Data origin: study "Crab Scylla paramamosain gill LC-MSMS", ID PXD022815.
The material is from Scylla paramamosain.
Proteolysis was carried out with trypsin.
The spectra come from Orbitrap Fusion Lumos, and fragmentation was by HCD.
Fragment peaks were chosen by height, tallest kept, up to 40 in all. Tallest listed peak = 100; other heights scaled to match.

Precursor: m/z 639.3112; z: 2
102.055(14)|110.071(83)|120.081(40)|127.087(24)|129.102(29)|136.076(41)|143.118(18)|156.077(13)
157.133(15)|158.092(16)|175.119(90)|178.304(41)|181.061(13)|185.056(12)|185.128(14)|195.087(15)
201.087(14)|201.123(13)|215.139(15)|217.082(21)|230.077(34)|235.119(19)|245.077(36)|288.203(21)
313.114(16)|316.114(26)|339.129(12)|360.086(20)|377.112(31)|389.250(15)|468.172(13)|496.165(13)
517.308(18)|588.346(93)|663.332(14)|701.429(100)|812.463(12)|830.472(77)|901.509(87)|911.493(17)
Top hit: DNM(+15.99)AEIAQTLR 0.99
Mods: oxidation on M3
Theoretical neutral mass: 1276.6082 Da
Matched intensity: 58%
Neutral mass: 1276.608 Da
Residues the ladder does not order: D1-N2
Ions assigned: y6 701.429; y5 588.346; y1 175.119; y8 901.509; y7 830.472; b2 230.077; b3 377.112; y2 288.203; b3-NH3 360.086; y4 517.308; y1-NH3 158.092; b3-CH4SO 313.114; y3 389.250; internal TL 215.139; internal IA-CO 157.133; internal AE 201.087; internal IA 185.128; immonium E 102.055; y7-H2O 812.463